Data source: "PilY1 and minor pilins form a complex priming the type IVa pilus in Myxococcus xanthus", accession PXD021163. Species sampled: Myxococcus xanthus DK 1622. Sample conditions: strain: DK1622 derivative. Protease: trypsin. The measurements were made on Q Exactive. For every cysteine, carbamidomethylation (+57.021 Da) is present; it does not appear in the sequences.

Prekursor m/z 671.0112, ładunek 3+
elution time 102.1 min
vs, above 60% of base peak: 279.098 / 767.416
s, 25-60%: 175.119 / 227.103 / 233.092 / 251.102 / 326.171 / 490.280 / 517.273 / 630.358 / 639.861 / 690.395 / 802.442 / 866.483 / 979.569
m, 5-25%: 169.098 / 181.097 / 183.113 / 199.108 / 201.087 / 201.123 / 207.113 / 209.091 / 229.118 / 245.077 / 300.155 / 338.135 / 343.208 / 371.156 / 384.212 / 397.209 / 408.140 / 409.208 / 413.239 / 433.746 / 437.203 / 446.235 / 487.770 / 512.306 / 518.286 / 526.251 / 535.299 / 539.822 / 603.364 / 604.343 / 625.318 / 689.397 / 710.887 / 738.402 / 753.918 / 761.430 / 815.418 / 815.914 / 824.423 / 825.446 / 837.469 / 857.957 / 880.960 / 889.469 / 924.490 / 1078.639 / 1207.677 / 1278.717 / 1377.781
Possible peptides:
1. YDEPEVAEVLVHLAAAER (0.99)
Modified residues: none | Mass error: +3.0 ppm | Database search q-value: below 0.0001 | Species: Myxococcus xanthus | Order not fixed by the main ion series: Y1-D2, A15-E17
Marked peaks: 279.10 is b2 | 767.42 is y7 | 227.10 is internal EP | 251.10 is a2 | 979.57 is y9 | 866.48 is y8 | 802.44 is y15 2+ | 630.36 is y6 | 517.27 is y5 | 639.86 is y12 2+ | 326.17 is internal PEV | 175.12 is y1 | 689.40 is y13 2+ | 535.30 is y15 3+ | 1278.72 is y12 | 199.11 is internal EP-CO | 1078.64 is y10 | 300.16 is internal EVA | 384.21 is y7 2+ | 245.08 is internal DE | 408.14 is b3 | 1207.68 is y11 | 526.25 is internal PEVAE | 539.82 is y10 2+ | 604.34 is y11 2+ | 625.32 is internal PEVAEV | 201.09 is internal AE | 446.24 is y4 | 201.12 is internal EV-CO | 753.92 is y14 2+ | 229.12 is internal EV | 397.21 is internal PEVA | 413.24 is internal AEVL | 209.09 is internal EP-H2O | 857.96 is y16-H2O 2+ | 433.75 is y8 2+ | 1377.78 is y13
Probable co-eluting peptide: QNKEFIKELFPASDIYASLFPAR, 4+, precursor 671.86. Ions: 343.21 is y3 | 490.28 is y4 | 603.36 is y5 | 690.40 is y6 | 761.43 is y7 | 924.49 is y8